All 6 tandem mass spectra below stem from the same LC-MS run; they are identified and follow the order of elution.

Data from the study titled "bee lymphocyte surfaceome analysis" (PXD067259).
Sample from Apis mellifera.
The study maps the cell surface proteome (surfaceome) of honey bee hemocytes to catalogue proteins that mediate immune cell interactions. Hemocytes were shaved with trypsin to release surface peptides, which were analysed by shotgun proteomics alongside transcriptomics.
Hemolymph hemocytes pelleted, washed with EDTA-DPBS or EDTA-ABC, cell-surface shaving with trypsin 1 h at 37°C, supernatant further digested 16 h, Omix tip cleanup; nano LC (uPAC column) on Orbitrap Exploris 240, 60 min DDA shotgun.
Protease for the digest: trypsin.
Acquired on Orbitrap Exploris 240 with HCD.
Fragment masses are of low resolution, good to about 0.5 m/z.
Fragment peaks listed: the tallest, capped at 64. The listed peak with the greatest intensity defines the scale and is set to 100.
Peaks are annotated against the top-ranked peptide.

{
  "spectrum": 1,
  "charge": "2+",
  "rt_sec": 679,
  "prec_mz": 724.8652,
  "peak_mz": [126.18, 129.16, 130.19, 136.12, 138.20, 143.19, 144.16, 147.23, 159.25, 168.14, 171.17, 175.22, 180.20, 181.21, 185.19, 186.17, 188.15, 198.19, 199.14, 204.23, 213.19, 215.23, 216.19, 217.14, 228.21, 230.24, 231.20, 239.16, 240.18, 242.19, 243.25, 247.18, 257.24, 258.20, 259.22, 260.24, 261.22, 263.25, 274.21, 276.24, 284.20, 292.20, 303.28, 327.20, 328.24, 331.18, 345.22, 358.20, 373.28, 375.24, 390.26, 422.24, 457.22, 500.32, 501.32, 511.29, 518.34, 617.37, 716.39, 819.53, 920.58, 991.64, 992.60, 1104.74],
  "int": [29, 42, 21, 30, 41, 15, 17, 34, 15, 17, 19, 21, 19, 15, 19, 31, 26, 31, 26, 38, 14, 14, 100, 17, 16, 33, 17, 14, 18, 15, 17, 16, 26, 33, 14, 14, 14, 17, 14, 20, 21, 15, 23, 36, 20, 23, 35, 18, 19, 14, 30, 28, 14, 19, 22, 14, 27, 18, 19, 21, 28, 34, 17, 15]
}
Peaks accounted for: 147.23 (y1) | 276.24 (y2) | 390.26 (y3) | 518.34 (y4) | 617.37 (y5) | 819.53 (y7) | 920.58 (y8) | 991.64 (y9) | 1104.74 (y10) | 216.19 (b2) | 345.22 (b3) | 129.16 (y1-H2O) | 258.20 (y2-H2O) | 373.28 (y3-NH3) | 500.32 (y4-H2O) | 198.19 (b2-H2O) | 327.20 (b3-H2O) | 511.29 (b5-H2O) | 188.15 (a2) | 501.32 (a5 or y4-NH3) | 992.60 (y9 M+1)
Rank 1: NTELATTTVQNEK
Reliability: almost certain, 99%
Modifications: none | Precursor neutral mass: 1447.716 Da | Residues whose order the peaks leave open: N1-T2

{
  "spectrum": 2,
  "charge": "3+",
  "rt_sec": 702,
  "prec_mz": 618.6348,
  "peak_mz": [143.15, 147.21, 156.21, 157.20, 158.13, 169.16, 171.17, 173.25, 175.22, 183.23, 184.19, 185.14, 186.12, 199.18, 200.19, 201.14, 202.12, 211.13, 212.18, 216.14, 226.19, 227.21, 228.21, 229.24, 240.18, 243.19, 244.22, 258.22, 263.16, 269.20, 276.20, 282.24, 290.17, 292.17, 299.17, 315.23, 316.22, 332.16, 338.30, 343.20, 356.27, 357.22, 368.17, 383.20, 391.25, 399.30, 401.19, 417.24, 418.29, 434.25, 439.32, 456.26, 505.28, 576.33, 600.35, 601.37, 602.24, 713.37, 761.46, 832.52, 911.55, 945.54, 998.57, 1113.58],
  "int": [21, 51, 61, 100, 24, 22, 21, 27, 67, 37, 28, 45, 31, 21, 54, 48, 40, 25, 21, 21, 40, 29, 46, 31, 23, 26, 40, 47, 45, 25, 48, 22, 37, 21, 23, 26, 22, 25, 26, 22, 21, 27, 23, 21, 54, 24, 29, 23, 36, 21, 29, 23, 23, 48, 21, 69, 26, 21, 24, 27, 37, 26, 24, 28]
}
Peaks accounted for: 175.22 (y1) | 338.30 (y2) | 439.32 (y3) | 576.33 (y4) | 713.37 (y5) | 357.22 (y5^2) | 911.55 (y7) | 456.26 (y7^2) | 998.57 (y8) | 1113.58 (y9) | 185.14 (b2) | 299.17 (b3) | 282.24 (b3-NH3) | 157.20 (a2 or y1-H2O)
Rank 1: ALNSLNQDSPTHHTYR
Reliability: almost certain, 99%
Modifications: none | Precursor neutral mass: 1852.883 Da | Residues whose order the peaks leave open: A1-L2, S4-Q7, P10-T11

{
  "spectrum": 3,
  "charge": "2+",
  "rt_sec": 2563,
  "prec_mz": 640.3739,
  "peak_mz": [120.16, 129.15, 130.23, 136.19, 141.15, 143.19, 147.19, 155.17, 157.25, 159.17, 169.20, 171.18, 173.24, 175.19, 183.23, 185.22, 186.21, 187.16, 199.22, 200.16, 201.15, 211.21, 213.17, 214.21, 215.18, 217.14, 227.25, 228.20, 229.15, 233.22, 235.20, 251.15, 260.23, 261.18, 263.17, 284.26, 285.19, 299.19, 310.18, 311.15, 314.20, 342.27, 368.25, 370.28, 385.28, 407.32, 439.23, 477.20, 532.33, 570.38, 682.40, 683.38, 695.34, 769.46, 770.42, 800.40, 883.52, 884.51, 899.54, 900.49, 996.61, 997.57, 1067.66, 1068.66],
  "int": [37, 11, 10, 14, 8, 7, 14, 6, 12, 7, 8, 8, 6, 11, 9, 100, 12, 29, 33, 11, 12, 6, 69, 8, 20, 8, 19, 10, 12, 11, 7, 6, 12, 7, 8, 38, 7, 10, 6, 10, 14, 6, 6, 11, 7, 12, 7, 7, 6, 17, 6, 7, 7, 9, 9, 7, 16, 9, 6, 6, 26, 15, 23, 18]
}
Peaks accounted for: 147.19 (y1) | 260.23 (y2) | 407.32 (y3) | 570.38 (y4) | 769.46 (y6) | 385.28 (y6^2) | 883.52 (y7) | 996.61 (y8) | 1067.66 (y9) | 213.17 (b2) | 284.26 (b3) | 129.15 (y1-H2O) | 185.22 (a2) | 682.40 (a7) | 120.16 (imm. F) | 136.19 (imm. Y) | 884.51 (y7 M+1) | 997.57 (y8 M+1) | 1068.66 (y9 M+1)
Rank 1: IVALNAQYFLK
Reliability: almost certain, 99%
Modifications: none | Precursor neutral mass: 1278.733 Da | Residues whose order the peaks leave open: I1-V2, A6-Q7

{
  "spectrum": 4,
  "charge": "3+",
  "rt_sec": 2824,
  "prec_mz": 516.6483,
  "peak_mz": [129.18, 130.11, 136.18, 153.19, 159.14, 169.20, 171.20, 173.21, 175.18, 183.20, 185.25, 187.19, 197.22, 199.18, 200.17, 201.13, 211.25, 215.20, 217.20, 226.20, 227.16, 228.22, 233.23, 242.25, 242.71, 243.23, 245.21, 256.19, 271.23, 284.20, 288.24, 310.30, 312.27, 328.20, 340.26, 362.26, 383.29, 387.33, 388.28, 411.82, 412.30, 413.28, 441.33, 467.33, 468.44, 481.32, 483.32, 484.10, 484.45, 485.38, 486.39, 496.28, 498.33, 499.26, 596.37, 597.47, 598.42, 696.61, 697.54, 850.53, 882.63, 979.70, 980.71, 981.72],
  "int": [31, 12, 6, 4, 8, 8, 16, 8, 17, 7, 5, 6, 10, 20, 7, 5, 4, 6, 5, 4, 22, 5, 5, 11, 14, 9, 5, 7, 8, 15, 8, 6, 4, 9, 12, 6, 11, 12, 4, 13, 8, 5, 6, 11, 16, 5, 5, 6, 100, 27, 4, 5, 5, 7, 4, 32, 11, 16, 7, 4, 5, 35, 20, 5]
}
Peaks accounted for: 175.18 (y1) | 288.24 (y2) | 387.33 (y3) | 484.45 (y4) | 242.71 (y4^2) | 597.47 (y5) | 696.61 (y6) | 882.63 (y7) | 979.70 (y8) | 199.18 (b2) | 328.20 (b3) | 441.33 (b4) | 271.23 (y2-NH3) | 171.20 (a2) | 467.33 (y4-NH3 or b8-H2O^2) | 159.14 (imm. W) | 388.28 (y3 M+1) | 485.38 (y4 M+1) | 598.42 (y5 M+1) | 697.54 (y6 M+1) | 980.71 (y8 M+1)
Rank 1: TPELKPWVLPVIR
Reliability: almost certain, 99%
Modifications: none | Precursor neutral mass: 1546.923 Da | Residues whose order the peaks leave open: T1-P2

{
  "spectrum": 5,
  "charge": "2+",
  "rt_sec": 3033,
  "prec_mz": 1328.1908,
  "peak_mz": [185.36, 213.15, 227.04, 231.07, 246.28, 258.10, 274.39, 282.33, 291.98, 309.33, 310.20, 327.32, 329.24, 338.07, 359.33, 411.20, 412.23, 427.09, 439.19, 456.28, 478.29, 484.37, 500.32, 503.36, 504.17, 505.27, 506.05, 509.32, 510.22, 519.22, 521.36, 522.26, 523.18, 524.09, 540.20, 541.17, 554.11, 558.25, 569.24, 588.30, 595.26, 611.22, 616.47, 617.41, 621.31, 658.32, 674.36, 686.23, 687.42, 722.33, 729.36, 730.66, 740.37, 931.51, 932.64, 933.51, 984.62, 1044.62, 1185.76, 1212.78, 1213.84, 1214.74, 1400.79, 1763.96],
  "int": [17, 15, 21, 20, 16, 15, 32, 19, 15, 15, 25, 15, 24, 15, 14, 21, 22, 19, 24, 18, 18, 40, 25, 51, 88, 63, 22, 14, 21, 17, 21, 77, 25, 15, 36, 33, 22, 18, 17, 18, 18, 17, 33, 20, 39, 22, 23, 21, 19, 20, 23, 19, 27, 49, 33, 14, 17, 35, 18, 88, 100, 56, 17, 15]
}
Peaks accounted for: 246.28 (y2) | 359.33 (y3) | 503.36 (y5) | 616.47 (y6) | 729.36 (y7) | 931.51 (y9) | 1044.62 (y10) | 1212.78 (y12) | 227.04 (b2) | 558.25 (b5) | 338.07 (b3-H2O) | 439.19 (b4-H2O) | 540.20 (b5-H2O) | 740.37 (b7-H2O) | 984.62 (b9-NH3) | 932.64 (y9 M+1)
Rank 1: EPETTVTDQTNNLPAISDLLGSLVK
Reliability: highly likely, 90%
Modifications: none | Precursor neutral mass: 2654.367 Da | Residues whose order the peaks leave open: E1-P2, E3-T5, V6-L13, P14-A15, S17-D18, G21-S22, V24-K25

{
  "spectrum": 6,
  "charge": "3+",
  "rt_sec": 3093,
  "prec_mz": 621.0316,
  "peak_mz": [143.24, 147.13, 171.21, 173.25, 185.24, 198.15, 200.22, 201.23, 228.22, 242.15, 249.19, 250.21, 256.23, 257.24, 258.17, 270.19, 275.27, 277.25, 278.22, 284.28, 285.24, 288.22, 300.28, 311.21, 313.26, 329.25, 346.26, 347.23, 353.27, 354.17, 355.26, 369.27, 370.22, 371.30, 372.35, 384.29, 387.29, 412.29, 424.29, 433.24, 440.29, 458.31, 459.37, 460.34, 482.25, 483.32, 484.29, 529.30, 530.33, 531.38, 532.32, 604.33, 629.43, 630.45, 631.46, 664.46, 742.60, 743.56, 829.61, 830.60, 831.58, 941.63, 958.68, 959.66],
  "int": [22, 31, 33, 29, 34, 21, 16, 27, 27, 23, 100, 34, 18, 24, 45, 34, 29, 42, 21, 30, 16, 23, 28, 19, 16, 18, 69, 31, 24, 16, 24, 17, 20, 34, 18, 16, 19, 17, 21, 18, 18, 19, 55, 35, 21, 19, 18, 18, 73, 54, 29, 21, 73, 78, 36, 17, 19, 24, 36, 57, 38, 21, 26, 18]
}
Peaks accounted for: 147.13 (y1) | 275.27 (y2) | 346.26 (y3) | 459.37 (y4) | 530.33 (y5) | 629.43 (y6) | 742.60 (y7) | 829.61 (y8) | 277.25 (b2) | 257.24 (y2-H2O) | 329.25 (y3-NH3) | 433.24 (b4-H2O) | 249.19 (a2)
Rank 1: IYSSLVAAVQSIVALAQK
Reliability: almost certain, 99%
Modifications: none | Precursor neutral mass: 1860.073 Da | Residues whose order the peaks leave open: I1-Y2, S3-Q10